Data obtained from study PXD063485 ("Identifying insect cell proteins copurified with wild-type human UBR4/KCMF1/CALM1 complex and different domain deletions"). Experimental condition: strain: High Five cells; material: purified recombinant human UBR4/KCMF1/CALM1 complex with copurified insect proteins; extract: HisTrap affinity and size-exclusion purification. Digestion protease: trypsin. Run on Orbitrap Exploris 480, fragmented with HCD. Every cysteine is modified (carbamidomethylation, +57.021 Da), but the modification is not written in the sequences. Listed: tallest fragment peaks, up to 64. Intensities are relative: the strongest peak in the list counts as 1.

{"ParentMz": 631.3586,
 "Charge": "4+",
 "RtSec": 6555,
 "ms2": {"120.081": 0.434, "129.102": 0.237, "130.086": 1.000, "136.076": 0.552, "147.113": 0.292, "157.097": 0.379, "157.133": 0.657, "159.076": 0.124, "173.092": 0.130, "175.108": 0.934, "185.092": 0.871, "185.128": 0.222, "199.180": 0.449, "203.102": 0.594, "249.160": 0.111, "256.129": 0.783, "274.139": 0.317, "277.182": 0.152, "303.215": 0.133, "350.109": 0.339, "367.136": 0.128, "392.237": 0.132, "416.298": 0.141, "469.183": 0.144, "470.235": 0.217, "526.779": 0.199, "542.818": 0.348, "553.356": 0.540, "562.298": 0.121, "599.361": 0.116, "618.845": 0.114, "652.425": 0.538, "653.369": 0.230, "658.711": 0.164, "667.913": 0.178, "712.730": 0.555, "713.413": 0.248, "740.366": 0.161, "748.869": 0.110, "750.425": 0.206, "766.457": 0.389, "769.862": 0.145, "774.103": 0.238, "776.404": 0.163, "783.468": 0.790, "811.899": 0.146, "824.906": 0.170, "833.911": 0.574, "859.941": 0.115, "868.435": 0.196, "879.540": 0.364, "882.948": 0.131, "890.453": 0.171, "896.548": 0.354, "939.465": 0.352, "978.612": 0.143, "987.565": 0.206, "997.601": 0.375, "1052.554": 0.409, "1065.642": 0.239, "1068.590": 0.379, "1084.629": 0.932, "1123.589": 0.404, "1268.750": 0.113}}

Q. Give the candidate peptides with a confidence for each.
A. TTAIYTARFTQAISTLMVHLRK
ID confidence: 90%
Runners-up: none found

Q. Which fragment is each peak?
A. 120.081: imm(F); 129.102: y1-H2O; 130.086: y1-NH3; 136.076: imm(Y); 147.113: y1; 157.133: internal-AI-CO; 173.092: internal-TA; 175.108: a2; 185.092: b2-H2O; 185.128: internal-AI; 203.102: b2; 256.129: b3-H2O; 274.139: b3; 277.182: y4^2; 303.215: y2; 392.237: y6^2; 416.298: y3; 542.818: y9^2; 553.356: y4; 599.361: y10^2; 652.425: y5; 712.730: y18^3; 750.425: y19^3; 774.103: y20^3; 783.468: y6; 896.548: y7; 997.601: y8; 1068.590: y18^2; 1084.629: y9; 1268.750: y11

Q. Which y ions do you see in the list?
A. y1, y2, y3, y4, y5, y6, y7, y8, y9, y10, y11, y18, y19 and y20.

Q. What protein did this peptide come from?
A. Conserved oligomeric Golgi complex subunit 1 (LOC113503349, A0A7E5WK17), residues 586 to 607.

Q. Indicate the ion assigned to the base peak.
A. m/z 130.086: y1-NH3, the last residue (K), charge 1+ after loss of ammonia.